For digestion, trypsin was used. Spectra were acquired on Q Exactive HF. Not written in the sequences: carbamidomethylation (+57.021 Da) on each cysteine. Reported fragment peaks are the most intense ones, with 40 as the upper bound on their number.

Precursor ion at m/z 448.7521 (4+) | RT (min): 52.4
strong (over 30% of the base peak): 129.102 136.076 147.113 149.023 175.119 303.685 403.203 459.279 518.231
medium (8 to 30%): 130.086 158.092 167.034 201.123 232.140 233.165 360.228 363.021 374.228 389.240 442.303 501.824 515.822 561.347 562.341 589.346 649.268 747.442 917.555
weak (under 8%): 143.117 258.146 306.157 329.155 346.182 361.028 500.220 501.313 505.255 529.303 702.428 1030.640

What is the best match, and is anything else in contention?
LSKIPAHIGIIMDGNGR
Estimated confidence: firm, 99%
Not ruled out: none

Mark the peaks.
{"y1": 175.119, "y2": 232.140, "y3": 346.182, "y4": 403.203, "y5": 518.231, "y6": 649.268, "b2": 201.123, "b4": 442.303, "b7": 747.442, "b7^2+": 374.228, "b9": 917.555, "b9^2+": 459.279, "b10": 1030.640, "b10^2+": 515.822, "y1-17": 158.092, "y3-17": 329.155, "y5-18": 500.220, "internal-PAH": 306.157, "internal-PAHIGI": 589.346}